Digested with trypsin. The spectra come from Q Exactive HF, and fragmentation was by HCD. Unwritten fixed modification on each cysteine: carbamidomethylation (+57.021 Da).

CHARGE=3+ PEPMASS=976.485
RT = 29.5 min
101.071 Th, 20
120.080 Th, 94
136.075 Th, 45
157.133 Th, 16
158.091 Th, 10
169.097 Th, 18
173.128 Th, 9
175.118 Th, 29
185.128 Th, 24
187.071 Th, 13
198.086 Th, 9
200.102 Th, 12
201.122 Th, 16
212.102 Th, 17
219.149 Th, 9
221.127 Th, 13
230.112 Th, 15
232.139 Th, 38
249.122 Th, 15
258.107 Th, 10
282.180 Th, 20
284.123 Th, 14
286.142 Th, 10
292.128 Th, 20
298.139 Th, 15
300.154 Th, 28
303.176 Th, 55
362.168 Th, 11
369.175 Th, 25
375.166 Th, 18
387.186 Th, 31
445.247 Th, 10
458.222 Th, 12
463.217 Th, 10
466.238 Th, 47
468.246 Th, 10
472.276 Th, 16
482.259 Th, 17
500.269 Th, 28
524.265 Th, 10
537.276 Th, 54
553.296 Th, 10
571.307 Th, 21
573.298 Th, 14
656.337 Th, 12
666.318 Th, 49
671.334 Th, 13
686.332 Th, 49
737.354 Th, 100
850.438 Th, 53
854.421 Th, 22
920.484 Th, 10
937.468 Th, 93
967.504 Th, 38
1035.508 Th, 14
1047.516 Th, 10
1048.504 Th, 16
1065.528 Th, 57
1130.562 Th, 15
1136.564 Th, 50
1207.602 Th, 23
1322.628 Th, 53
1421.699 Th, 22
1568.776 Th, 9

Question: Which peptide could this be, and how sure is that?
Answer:
- LADSLADPALYQTFVDAAQSIAEAYAGR | 99%

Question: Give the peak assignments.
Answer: 101.071: imm(Q), 120.080: imm(F), 136.075: imm(Y), 157.133: a2, 158.091: y1-NH3, 169.097: internal-PA, 173.128: internal-SL-CO, 175.118: y1, 185.128: b2, 187.071: internal-AD, 200.102: internal-AQ, 201.122: internal-SL, 212.102: internal-QT-H2O, 221.127: internal-TF-CO, 230.112: internal-QT, 232.139: y2, 249.122: internal-TF, 258.107: internal-DAA, 282.180: internal-PAL, 284.123: internal-ADP, 292.128: internal-YQ, 300.154: b3, 303.176: y3, 362.168: internal-FVD, 369.175: b4-H2O, 387.186: b4, 463.217: internal-TFVD, 466.238: y4, 472.276: a5, 482.259: b5-H2O, 500.269: b5, 524.265: y10-H2O²⁺, 537.276: y5, 553.296: b6-H2O, 571.307: b6, 573.298: internal-PALYQ, 666.318: y6, 686.332: b7, 737.354: y7, 850.438: y8, 854.421: b9, 937.468: y9, 967.504: b10, 1047.516: y10-H2O, 1048.504: y10-NH3, 1065.528: y10, 1130.562: b11, 1136.564: y11, 1207.602: y12, 1322.628: y13, 1421.699: y14, 1568.776: y15

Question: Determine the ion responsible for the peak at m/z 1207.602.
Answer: Peak at m/z 1207.602, assigned y12: the last 12 residues (AAQSIAEAYAGR), charge 1+.

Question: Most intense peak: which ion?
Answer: It is y7 at m/z 737.354: the last 7 residues (AEAYAGR), charge 1+.

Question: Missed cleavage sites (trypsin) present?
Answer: No, none.